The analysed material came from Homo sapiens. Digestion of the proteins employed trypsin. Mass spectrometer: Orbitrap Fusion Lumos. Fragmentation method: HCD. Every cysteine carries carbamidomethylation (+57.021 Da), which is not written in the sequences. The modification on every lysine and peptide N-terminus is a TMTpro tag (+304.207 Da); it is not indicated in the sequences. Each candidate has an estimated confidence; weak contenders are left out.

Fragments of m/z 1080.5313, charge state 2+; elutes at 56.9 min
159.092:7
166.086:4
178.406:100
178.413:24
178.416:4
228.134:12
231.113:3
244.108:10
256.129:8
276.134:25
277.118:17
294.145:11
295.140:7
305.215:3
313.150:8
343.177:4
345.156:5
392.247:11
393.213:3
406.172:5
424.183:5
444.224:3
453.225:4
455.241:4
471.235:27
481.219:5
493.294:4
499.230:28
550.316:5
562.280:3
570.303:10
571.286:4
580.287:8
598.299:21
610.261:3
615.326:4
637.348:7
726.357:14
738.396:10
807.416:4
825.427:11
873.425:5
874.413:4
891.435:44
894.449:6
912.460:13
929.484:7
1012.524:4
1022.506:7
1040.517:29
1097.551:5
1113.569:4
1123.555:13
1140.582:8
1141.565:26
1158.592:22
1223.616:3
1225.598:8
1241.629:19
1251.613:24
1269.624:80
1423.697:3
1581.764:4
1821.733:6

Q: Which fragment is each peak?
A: 166.086 is y_1 +F | 294.145 is y_2 +Q | 393.213 is y_3 +V | 891.435 is y_8 | 392.247 is b_1 +S | 493.294 is b_2 +T | 550.316 is b_3 +G | 637.348 is b_4 +S | 738.396 is b_5 +T | 825.427 is b_6 +S | 912.460 is b_7 +S | 1040.517 is b_8 +Q | 1141.565 is b_9 +T | 1269.624 is b_10 +Q | 1423.697 is b_12 +PG | 1581.764 is b_14 +TG | 276.134 is y_2-H2O | 277.118 is y_2-NH3 | 873.425 is y_8-H2O | 874.413 is y_8-NH3 | 807.416 is b_6-H2O | 894.449 is b_7-H2O | 1022.506 is b_8-H2O | 1123.555 is b_9-H2O | 1251.613 is b_10-H2O | 1012.524 is a_8 | 1113.569 is a_9 | 1241.629 is a_10 | 228.134 is internal-VQ | 244.108 is internal-GW | 256.129 is internal-PGT | 313.150 is internal-PGTG | 343.177 is internal-GWV | 345.156 is internal-TGW | 444.224 is internal-TGWV | 471.235 is internal-GWVQ | 499.230 is internal-PGTGW | 598.299 is internal-PGTGWV | 159.092 is immonium W | 305.215 is cleaved tag

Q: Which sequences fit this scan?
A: STGSTSSQTQPGTGWVQF (confidence 99%)

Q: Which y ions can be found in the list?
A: y1, y2, y3 and y8.

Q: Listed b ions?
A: b1, b2, b3, b4, b5, b6, b7, b8, b9, b10, b12 and b14.

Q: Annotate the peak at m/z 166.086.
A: The signal at m/z 166.086 corresponds to y_1, namely the last residue (F), charge 1+.

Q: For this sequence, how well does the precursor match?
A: The mass error is +1.1 ppm, as the calculated m/z is 1080.5301.